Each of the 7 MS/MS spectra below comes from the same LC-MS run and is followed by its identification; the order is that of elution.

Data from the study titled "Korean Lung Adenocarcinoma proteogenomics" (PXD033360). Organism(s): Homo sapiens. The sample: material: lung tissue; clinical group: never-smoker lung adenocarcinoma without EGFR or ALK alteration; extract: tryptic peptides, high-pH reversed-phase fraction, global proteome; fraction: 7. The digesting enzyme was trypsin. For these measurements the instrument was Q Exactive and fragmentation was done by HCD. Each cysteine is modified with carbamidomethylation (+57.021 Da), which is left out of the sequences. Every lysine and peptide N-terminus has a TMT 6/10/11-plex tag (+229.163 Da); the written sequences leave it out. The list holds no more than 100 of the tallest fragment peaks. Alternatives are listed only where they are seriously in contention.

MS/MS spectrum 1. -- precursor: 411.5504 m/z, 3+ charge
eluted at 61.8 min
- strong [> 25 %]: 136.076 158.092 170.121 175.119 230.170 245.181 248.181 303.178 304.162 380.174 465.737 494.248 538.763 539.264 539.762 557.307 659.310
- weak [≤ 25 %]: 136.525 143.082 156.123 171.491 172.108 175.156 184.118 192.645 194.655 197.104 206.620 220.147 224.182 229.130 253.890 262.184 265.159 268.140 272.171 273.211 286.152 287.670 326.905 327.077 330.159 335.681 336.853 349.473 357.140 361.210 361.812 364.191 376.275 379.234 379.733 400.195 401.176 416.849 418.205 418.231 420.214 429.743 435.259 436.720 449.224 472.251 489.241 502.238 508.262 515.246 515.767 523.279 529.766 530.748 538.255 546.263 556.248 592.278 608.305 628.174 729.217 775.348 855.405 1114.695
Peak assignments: [(175.119, "y1"), (303.178, "y3"), (418.205, "y4"), (489.241, "y5"), (546.263, "y6"), (659.310, "y7"), (330.159, "y7 2+"), (436.720, "y9 2+"), (361.210, "b1"), (418.231, "b2"), (287.670, "b3 2+"), (465.737, "b7 2+"), (494.248, "b8 2+"), (529.766, "b9 2+"), (158.092, "y1-NH3"), (229.130, "y2-NH3"), (286.152, "y3-NH3"), (400.195, "y4-H2O"), (401.176, "y4-NH3"), (855.405, "y9-NH3"), (557.307, "b3-NH3"), (335.681, "b4-NH3 2+"), (364.191, "b5-NH3 2+"), (357.140, "internal P[+15.9949]GAD"), (230.170, "whole tag")]
Candidate: MGRP[+15.9949]GADGAR [fairly confident]

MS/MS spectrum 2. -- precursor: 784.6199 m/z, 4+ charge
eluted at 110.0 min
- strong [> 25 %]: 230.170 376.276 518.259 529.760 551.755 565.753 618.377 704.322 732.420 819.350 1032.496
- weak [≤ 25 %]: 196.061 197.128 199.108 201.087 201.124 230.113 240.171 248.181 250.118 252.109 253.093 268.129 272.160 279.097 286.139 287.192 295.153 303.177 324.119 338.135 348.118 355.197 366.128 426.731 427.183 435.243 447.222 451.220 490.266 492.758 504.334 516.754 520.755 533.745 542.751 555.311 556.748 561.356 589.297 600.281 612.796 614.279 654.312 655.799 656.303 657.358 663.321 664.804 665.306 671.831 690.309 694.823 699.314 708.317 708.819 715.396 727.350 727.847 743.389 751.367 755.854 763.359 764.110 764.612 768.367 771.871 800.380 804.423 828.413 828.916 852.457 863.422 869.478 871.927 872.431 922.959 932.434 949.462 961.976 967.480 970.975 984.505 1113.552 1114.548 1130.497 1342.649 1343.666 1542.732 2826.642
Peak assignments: [(376.276, "y1"), (504.334, "y2"), (561.356, "y3"), (618.377, "y4"), (732.420, "y5"), (869.478, "y6"), (435.243, "y6 2+"), (984.505, "y7"), (492.758, "y7 2+"), (1113.552, "y8"), (1342.649, "y10"), (671.831, "y10 2+"), (1542.732, "y12"), (771.871, "y12 2+"), (828.413, "y13 2+"), (871.927, "y14 2+"), (970.975, "y16 2+"), (287.192, "b1"), (447.222, "b2"), (518.259, "b3"), (589.297, "b4"), (704.322, "b5"), (819.350, "b6"), (932.434, "b7"), (715.396, "y5-NH3"), (852.457, "y6-NH3"), (426.731, "y6-NH3 2+"), (967.480, "y7-NH3"), (612.796, "y9-NH3 2+"), (663.321, "y10-NH3 2+"), (727.350, "y11-H2O 2+"), (763.359, "y12-NH3 2+"), (863.422, "y14-NH3 2+"), (961.976, "y16-H2O 2+"), (1130.497, "b9-CH4SO"), (490.266, "a3"), (768.367, "prec-CH4SO 4+"), (199.108, "internal PT"), (201.087, "internal AE"), (201.124, "internal SL"), (230.113, "internal TQ"), (252.109, "internal HN"), (253.093, "internal DH"), (268.129, "internal PTS-H2O"), (272.160, "internal SLA"), (286.139, "internal PTS"), (230.170, "whole tag"), (727.847, "y11-H2O 2+ 13C"), (828.916, "y13 2+ 13C"), (872.431, "y14 2+ 13C"), (1114.548, "y8 13C")]
Candidate: GCAADDIM[+15.9949]DPTSLAETQEDHNGGQK isolated at M+1 [confident]

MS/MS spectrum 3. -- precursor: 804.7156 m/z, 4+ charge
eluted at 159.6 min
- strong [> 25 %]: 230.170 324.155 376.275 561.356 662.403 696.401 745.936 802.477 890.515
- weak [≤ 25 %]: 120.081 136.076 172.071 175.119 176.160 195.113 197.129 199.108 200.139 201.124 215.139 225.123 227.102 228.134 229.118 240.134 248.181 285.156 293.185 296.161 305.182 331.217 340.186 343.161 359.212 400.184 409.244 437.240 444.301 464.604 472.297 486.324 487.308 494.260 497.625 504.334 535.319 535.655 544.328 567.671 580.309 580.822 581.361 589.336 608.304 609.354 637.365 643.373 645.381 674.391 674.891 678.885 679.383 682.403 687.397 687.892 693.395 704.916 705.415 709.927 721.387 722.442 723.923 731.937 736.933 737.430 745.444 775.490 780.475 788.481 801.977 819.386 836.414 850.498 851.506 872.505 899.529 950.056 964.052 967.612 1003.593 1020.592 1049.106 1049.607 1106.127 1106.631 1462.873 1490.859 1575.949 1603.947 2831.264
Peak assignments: [(376.275, "y1"), (504.334, "y2"), (561.356, "y3"), (662.403, "y4"), (775.490, "y5"), (890.515, "y6"), (1003.593, "y7"), (359.212, "b1"), (472.297, "b2"), (609.354, "b3"), (305.182, "b3 2+"), (722.442, "b4"), (850.498, "b5"), (589.336, "b8 2+"), (696.401, "b10 2+"), (464.604, "b10 3+"), (1490.859, "b11"), (745.936, "b11 2+"), (497.625, "b11 3+"), (1603.947, "b12"), (802.477, "b12 2+"), (535.319, "b12 3+"), (567.671, "b13 3+"), (899.529, "b14 2+"), (964.052, "b15 2+"), (1020.592, "b16 2+"), (1049.106, "b17 2+"), (1106.127, "b18 2+"), (486.324, "y2-H2O"), (487.308, "y2-NH3"), (544.328, "y3-NH3"), (645.381, "y4-NH3"), (872.505, "y6-H2O"), (580.822, "b8-NH3 2+"), (637.365, "b9-NH3 2+"), (687.397, "b10-H2O 2+"), (687.892, "b10-NH3 2+"), (736.933, "b11-H2O 2+"), (331.217, "a1"), (444.301, "a2"), (581.361, "a3"), (1462.873, "a11"), (1575.949, "a12"), (172.071, "internal GN"), (195.113, "internal PP"), (197.129, "internal LT-H2O"), (199.108, "internal PE-CO"), (200.139, "internal NL-CO"), (201.124, "internal TV"), (215.139, "internal LT"), (227.102, "internal PE"), (228.134, "internal NL"), (229.118, "internal LD"), (285.156, "internal LGN"), (324.155, "internal PPE"), (340.186, "internal PEL"), (343.161, "internal NLD"), (400.184, "internal GNLD"), (437.240, "internal LPPE"), (494.260, "internal PPELG"), (608.304, "internal PPELGN"), (230.170, "whole tag"), (535.655, "b12 3+ 13C"), (737.430, "b11-H2O 2+ 13C"), (851.506, "b5 13C"), (1049.607, "b17 2+ 13C"), (1106.631, "b18 2+ 13C")]
Candidate: ELHIQGNRLTVLPPELGNLDLTGQK isolated at M+2 [confident]

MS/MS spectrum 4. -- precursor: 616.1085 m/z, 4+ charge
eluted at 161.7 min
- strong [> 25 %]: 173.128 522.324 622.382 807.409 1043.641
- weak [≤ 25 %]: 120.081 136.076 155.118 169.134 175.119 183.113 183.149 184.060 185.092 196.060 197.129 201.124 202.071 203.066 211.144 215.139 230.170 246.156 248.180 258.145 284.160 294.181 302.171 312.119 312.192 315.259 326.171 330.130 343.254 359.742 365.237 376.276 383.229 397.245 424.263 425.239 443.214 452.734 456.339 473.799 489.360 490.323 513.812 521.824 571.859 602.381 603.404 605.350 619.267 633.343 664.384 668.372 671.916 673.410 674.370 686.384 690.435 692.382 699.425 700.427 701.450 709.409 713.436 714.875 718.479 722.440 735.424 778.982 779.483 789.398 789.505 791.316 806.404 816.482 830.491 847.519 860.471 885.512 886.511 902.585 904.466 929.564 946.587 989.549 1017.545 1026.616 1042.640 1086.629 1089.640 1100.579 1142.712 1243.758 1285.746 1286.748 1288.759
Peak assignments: [(376.276, "y1"), (718.479, "y4"), (359.742, "y4 2+"), (847.519, "y5"), (424.263, "y5 2+"), (946.587, "y6"), (473.799, "y6 2+"), (1043.641, "y7"), (522.324, "y7 2+"), (1142.712, "y8"), (571.859, "y8 2+"), (1243.758, "y9"), (622.382, "y9 2+"), (671.916, "y10 2+"), (722.440, "y11 2+"), (778.982, "y12 2+"), (343.254, "b1"), (490.323, "b2"), (605.350, "b3"), (692.382, "b4"), (807.409, "b5"), (904.466, "b6"), (1017.545, "b7"), (602.381, "y3-NH3"), (701.450, "y4-NH3"), (830.491, "y5-NH3"), (929.564, "y6-NH3"), (1026.616, "y7-NH3"), (513.812, "y7-NH3 2+"), (713.436, "y11-H2O 2+"), (674.370, "b4-H2O"), (789.398, "b5-H2O"), (1100.579, "b8-H2O"), (315.259, "a1"), (664.384, "a4"), (989.549, "a7"), (169.134, "internal VP-CO"), (173.128, "internal TV-CO"), (183.113, "internal TV-H2O"), (183.149, "internal PI-CO"), (197.129, "internal VP"), (201.124, "internal TV"), (203.066, "internal DS"), (211.144, "internal PI"), (215.139, "internal IT"), (284.160, "internal TVT-H2O"), (294.181, "internal PIT-H2O"), (302.171, "internal TVT"), (312.192, "internal PIT"), (326.171, "internal DPI"), (397.245, "internal VTVP"), (425.239, "internal VPVE"), (668.372, "internal PVEVSR"), (120.081, "immonium F"), (230.170, "whole tag"), (779.483, "y12 2+ 13C")]
Candidate: LFDSDPITVTVPVEVSRK isolated at M+1 [confident]

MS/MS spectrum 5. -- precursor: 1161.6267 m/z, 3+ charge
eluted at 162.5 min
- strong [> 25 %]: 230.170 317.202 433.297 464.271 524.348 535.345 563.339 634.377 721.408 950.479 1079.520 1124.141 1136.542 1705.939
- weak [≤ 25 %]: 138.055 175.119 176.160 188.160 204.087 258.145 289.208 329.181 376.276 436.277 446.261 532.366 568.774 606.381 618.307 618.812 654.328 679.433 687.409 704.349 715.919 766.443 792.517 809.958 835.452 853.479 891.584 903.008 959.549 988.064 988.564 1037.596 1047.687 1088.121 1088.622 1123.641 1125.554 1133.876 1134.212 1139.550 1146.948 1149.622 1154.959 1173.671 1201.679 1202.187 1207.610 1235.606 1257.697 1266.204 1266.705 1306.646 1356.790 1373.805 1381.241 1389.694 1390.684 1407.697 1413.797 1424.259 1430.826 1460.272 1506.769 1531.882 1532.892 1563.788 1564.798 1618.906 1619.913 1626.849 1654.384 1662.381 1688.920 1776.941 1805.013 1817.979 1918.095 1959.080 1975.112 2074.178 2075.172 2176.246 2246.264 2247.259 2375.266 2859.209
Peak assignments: [(376.276, "y1"), (433.297, "y2"), (532.366, "y3"), (679.433, "y4"), (792.517, "y5"), (891.584, "y6"), (1047.687, "y7"), (524.348, "y7 2+"), (1373.805, "y11"), (687.409, "y11 2+"), (1430.826, "y12"), (715.919, "y12 2+"), (1531.882, "y13"), (766.443, "y13 2+"), (1618.906, "y14"), (809.958, "y14 2+"), (1705.939, "y15"), (853.479, "y15 2+"), (1805.013, "y16"), (903.008, "y16 2+"), (1918.095, "y17"), (959.549, "y17 2+"), (1975.112, "y18"), (988.064, "y18 2+"), (2074.178, "y19"), (1037.596, "y19 2+"), (1088.121, "y20 2+"), (2246.264, "y21"), (1123.641, "y21 2+"), (1201.679, "y23 2+"), (1266.204, "y24 2+"), (1424.259, "y27 2+"), (317.202, "b1"), (464.271, "b2"), (563.339, "b3"), (634.377, "b4"), (721.408, "b5"), (835.452, "b6"), (950.479, "b7"), (1079.520, "b8"), (1136.542, "b9"), (1235.606, "b10"), (1306.646, "b11"), (1407.697, "b12"), (1506.769, "b13"), (1563.788, "b14"), (1356.790, "y11-NH3"), (1413.797, "y12-NH3"), (1688.920, "y15-NH3"), (1257.697, "y24-NH3 2+"), (446.261, "b2-H2O"), (1389.694, "b12-H2O"), (289.208, "a1"), (436.277, "a2"), (535.345, "a3"), (606.381, "a4"), (1207.610, "a10"), (1154.959, "prec-H2O 3+"), (258.145, "internal VAS"), (329.181, "internal GVAT"), (230.170, "whole tag"), (988.564, "y18 2+ 13C"), (1088.622, "y20 2+ 13C"), (1124.141, "y21 2+ 13C"), (1202.187, "y23 2+ 13C"), (1266.705, "y24 2+ 13C"), (1532.892, "y13 13C"), (1564.798, "b14 13C"), (1619.913, "y14 13C"), (2075.172, "y19 13C"), (2247.259, "y21 13C")]
Candidate: SFVASNDEGVATVGLVSSTGPGGDRVLFVGK isolated at M+2 [confident]

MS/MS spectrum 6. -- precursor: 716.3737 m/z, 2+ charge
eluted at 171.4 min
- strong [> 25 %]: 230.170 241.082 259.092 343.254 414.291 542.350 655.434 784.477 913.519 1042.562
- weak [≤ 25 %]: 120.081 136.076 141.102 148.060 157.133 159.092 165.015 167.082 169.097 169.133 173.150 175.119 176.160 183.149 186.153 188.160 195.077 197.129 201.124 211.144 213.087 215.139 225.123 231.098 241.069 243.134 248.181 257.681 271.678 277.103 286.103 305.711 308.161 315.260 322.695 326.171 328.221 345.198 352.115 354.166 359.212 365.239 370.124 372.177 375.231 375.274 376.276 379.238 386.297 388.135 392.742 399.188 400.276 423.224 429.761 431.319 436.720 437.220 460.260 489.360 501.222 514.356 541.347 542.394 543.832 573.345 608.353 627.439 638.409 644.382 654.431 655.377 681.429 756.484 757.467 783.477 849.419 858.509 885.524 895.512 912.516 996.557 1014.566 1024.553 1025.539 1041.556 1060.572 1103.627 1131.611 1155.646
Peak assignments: [(148.060, "y1"), (277.103, "y2"), (343.254, "b1"), (414.291, "b2"), (542.350, "b3"), (655.434, "b4"), (784.477, "b5"), (913.519, "b6"), (1042.562, "b7"), (1155.646, "b8"), (259.092, "y2-H2O"), (372.177, "y3-H2O"), (501.222, "y4-H2O"), (638.409, "b4-NH3"), (895.512, "b6-H2O"), (1024.553, "b7-H2O"), (1025.539, "b7-NH3"), (315.260, "a1"), (386.297, "a2"), (514.356, "a3"), (627.439, "a4"), (756.484, "a5"), (885.524, "a6"), (1014.566, "a7"), (215.139, "internal LE-CO"), (225.123, "internal LE-H2O"), (243.134, "internal LE"), (370.124, "internal EEE-H2O"), (388.135, "internal EEE"), (230.170, "whole tag")]
Candidate: IAQLEEELEE [confident]

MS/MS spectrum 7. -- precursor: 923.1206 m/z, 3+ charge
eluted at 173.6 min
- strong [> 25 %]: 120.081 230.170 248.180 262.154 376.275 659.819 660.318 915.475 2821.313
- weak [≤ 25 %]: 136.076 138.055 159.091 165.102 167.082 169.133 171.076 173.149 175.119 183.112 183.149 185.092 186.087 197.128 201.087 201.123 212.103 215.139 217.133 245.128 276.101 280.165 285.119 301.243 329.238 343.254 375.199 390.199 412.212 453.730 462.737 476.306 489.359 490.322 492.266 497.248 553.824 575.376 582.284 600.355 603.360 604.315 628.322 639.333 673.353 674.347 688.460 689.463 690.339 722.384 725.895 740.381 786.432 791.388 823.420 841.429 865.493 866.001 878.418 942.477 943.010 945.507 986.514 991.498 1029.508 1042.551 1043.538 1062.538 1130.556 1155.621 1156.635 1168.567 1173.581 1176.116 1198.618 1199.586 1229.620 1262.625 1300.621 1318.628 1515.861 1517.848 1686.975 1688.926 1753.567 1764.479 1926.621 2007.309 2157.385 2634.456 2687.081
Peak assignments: [(175.119, "y1"), (375.199, "y3"), (690.339, "y6"), (791.388, "y7"), (878.418, "y8"), (991.498, "y9"), (1062.538, "y10"), (1262.625, "y12"), (673.353, "b3"), (786.432, "b4"), (915.475, "b5"), (986.514, "b6"), (1318.628, "b9"), (1173.581, "y11-H2O"), (1130.556, "y21-H2O 2+"), (1300.621, "b9-H2O"), (159.091, "immonium W"), (230.170, "whole tag")]
Candidate: EQWLEAM[+15.9949]QGAIAEALSTSEVAER isolated at M+3 [fairly confident]